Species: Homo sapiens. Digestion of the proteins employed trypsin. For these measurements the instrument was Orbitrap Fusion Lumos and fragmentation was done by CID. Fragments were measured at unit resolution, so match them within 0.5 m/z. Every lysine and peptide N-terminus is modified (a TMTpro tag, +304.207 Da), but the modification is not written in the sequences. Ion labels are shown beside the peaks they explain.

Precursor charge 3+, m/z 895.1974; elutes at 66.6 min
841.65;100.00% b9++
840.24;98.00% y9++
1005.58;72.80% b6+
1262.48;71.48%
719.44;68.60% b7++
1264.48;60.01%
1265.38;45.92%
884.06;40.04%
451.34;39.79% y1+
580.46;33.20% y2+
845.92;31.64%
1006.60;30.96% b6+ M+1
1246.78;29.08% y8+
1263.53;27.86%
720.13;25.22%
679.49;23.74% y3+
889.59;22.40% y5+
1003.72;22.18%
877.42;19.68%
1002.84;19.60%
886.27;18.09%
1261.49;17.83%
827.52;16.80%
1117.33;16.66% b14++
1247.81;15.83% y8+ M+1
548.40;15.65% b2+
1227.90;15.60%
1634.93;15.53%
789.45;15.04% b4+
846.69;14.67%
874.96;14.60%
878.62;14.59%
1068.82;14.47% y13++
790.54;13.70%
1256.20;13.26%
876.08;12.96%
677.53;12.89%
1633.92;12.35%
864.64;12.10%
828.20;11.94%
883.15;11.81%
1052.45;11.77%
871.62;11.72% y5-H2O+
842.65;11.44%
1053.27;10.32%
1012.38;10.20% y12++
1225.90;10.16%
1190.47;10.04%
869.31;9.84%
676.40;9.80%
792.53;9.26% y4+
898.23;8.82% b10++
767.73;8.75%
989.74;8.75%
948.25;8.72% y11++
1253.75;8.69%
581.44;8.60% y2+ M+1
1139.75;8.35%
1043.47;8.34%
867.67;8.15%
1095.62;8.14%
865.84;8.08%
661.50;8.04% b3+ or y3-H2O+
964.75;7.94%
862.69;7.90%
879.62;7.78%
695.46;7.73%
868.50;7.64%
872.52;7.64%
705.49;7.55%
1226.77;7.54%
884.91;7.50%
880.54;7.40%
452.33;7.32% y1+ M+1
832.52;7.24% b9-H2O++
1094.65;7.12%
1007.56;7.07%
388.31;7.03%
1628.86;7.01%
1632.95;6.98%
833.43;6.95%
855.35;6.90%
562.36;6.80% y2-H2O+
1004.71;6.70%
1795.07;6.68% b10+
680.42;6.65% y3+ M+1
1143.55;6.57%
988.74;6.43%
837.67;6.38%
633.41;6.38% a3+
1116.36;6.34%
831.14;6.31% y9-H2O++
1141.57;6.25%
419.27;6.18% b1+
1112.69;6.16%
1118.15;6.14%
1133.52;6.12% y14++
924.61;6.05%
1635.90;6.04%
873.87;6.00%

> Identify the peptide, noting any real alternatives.
NELQTDKPFIPLVEK
Certainty: 0.99

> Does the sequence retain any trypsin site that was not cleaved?
None were missed.

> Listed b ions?
b1, b2, b4, b6, b7, b9, b10 and b14.

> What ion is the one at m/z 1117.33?
The peak at m/z 1117.33 is assigned to b14++, which represents the first 14 residues (NELQTDKPFIPLVE), charge 2+.